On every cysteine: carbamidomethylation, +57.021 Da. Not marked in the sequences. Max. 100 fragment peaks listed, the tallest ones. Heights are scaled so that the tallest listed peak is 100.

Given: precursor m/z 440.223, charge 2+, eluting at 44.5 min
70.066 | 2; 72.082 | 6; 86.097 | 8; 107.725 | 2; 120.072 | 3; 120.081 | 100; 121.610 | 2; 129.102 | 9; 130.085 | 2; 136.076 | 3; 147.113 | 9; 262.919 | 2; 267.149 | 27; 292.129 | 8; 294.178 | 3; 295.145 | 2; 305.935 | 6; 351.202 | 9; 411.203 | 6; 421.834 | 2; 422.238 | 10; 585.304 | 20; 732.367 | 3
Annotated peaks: 147.113 y1 +K | 294.178 y2 +F | 351.202 y3 +G | 422.238 y4 +A | 585.304 y5 +Y | 732.367 y6 +F | 295.145 b2 +FF | 129.102 y1-18 | 130.085 y1-17 | 267.149 a2 | 292.129 int YAG | 120.081 imm(F) | 136.076 imm(Y)
Hits:
1. FFYAGFK (prob. 99%)
Modified residues: none; Formula: C47H58N8O9; Observed mass: 878.431 Da; Residues whose order the peaks leave open: none

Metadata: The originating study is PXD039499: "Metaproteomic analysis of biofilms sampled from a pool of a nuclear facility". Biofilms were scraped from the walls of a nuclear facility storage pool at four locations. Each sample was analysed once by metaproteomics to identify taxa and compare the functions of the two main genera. Experimental condition: organism: biofilm bacterial community (Sphingomonas, Caulobacter, Acidovorax); material: biofilm scraped from pool wall; setting: storage pool for radioactive materials in a nuclear facility. For digestion, trypsin was used. Mass spectrometer: Q Exactive HF.